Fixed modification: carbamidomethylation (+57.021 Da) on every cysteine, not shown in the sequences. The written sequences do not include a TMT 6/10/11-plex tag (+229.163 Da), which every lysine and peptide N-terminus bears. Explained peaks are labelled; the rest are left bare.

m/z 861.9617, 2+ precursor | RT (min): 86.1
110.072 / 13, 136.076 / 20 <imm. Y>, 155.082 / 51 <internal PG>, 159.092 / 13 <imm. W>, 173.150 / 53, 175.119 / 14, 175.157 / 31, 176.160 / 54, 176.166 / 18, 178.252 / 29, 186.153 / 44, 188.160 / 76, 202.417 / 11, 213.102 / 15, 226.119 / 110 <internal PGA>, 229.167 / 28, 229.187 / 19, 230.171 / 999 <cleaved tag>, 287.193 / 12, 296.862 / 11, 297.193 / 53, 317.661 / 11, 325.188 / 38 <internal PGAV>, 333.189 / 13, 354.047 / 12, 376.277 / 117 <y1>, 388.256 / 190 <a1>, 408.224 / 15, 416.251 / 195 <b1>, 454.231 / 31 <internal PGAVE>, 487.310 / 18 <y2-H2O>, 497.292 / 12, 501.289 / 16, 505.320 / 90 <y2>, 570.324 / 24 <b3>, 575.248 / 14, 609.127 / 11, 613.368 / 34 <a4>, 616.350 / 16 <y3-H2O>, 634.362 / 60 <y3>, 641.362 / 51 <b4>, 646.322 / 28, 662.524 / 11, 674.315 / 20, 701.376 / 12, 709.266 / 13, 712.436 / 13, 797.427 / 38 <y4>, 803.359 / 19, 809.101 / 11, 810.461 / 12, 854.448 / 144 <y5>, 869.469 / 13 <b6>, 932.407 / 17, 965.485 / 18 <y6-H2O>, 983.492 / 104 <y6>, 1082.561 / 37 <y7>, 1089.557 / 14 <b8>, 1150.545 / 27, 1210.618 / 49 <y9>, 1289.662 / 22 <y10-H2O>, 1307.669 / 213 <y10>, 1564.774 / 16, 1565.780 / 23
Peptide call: WPGAVEGYEEK (prob. 99%)
Modifications: only the fixed ones | Molecular formula: C74[13C]8H121N15[15N]2O23 | Explained intensity: 77% | Precursor neutral mass: 1721.909 Da

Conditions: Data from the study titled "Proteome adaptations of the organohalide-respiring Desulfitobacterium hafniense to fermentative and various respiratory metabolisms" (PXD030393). Taxonomy: Desulfitobacterium hafniense DCB-2. Experimental condition: strain: DCB-2; material: cells; extract: OFF-Gel peptide fraction; fraction: 01. Cleaved with trypsin. MS/MS on Orbitrap Fusion Lumos, fragmentation by HCD.